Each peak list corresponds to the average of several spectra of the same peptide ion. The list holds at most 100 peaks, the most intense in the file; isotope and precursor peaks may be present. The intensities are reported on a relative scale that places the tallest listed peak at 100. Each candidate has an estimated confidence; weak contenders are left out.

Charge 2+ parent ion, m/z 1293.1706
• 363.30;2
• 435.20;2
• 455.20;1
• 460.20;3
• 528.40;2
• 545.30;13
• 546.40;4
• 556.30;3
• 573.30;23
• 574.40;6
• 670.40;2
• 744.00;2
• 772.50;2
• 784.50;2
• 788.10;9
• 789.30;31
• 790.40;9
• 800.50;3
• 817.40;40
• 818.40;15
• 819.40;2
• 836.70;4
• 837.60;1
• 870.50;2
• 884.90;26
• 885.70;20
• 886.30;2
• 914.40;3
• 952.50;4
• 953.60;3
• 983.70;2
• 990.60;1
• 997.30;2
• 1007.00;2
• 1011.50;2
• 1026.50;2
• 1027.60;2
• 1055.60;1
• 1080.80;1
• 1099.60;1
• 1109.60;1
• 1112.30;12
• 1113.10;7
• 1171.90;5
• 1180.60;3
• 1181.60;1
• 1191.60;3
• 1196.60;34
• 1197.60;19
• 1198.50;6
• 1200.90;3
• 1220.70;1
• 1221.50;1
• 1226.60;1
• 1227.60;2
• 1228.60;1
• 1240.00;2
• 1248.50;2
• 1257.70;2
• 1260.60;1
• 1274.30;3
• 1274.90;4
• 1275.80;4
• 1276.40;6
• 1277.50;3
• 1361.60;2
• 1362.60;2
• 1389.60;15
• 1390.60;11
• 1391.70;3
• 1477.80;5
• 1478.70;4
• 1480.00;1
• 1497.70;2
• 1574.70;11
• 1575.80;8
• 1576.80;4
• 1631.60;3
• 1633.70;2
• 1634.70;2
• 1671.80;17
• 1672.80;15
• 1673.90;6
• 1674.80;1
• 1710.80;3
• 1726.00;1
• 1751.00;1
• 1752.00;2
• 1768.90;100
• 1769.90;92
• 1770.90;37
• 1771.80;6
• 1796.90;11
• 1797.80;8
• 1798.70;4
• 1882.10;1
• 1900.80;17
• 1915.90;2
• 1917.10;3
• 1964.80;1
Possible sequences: {"Q[Gln->pyro-Glu]NHPLPFPPPPALPFYPASVYPR": 0.99}
Cleavages seen: 12 of 22 | Residues whose order the peaks leave open: Q1-N2, P11-L13, P14-F15, P17-R23
Ion assignments: b4 = 460.20; a5 = 545.30; b5-NH3 = 556.30; b5 = 573.30; b5 isotope = 574.40; b6 = 670.40; y14^2+ = 788.10; y7 = 789.30; y7 isotope = 790.40; b7-NH3 = 800.50; b7 = 817.40; b7 isotope = 818.40; y15^2+ = 836.70; y16^2+ = 884.90; b8 = 914.40; y8 = 952.50; y8 isotope = 953.60; y20^2+ = 1112.30; y21^2+ = 1180.60; y10 = 1196.60; y10 isotope = 1197.60; a13 = 1361.60; b13 = 1389.60; b13 isotope = 1390.60; y13 = 1477.80; y13 isotope = 1478.70; y14 = 1574.70; y14 isotope = 1575.80; b15 = 1633.70; b15 isotope = 1634.70; y15 = 1671.80; y15 isotope = 1672.80; y16-NH3 = 1752.00; y16 = 1768.90; y16 isotope = 1769.90; b16 = 1796.90; b16 isotope = 1797.80; y17 = 1915.90; y17 isotope = 1917.10

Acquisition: Organism of origin: Rattus norvegicus. The spectra were recorded with CID fragmentation. Low-resolution MS/MS; allow 0.5 m/z on fragment masses.